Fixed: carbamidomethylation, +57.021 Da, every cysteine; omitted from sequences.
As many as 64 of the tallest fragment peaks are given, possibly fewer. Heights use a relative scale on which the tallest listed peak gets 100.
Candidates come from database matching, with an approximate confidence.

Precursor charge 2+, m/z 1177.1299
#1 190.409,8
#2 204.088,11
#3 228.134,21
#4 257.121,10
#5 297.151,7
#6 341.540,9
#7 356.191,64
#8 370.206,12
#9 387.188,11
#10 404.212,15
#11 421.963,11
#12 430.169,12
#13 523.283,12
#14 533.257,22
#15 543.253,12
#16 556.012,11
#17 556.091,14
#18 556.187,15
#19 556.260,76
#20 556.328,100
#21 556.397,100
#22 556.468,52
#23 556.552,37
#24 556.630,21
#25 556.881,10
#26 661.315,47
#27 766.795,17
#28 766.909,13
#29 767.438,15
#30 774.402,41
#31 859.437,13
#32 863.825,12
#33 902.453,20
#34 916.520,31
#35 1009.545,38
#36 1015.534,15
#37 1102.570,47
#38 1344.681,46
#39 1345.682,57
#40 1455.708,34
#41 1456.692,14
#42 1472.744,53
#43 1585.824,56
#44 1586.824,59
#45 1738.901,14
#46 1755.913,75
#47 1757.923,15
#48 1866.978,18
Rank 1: VQQLQGLLQNQSLQLQEQEK at M+1
Probability: 0.90
Modifications: none | Formula: C100H170N30O35 | Theoretical neutral mass: 2351.2445 Da | Explained intensity: 53% | Protein match: TRAF3-interacting JNK-activating modulator (TRAF3IP3, Q9Y228) | Position in protein: 413-432 | Precursor neutral mass: 2352.245 Da (M+1 peak) | Order not fixed by the main ion series: V1-Q2, L4-Q5, G6-L7, N10-Q11, Q18-K20
Peak labels:
228.13	b2
257.12	internal QQ
356.19	b3
370.21	internal QQL
387.19	y3-NH3
404.21	y3
533.26	y4
661.32	y5
767.44	b7
774.40	y6
902.45	y7
1015.53	y8
1102.57	y9
1344.68	y11
1345.68	y11 M+1
1455.71	y12-NH3
1472.74	y12
1585.82	y13
1586.82	y13 M+1
1738.90	y15-NH3
1755.91	y15
1866.98	y16-NH3

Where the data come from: Sampled organism(s): Homo sapiens. Sample conditions: strain: NB4; material: cells; medium: RPMI-1640; method: label-free nanoLC-MS/MS, Q Exactive, Top10 HCD. Enzyme: trypsin. MS2 fragmentation method: HCD.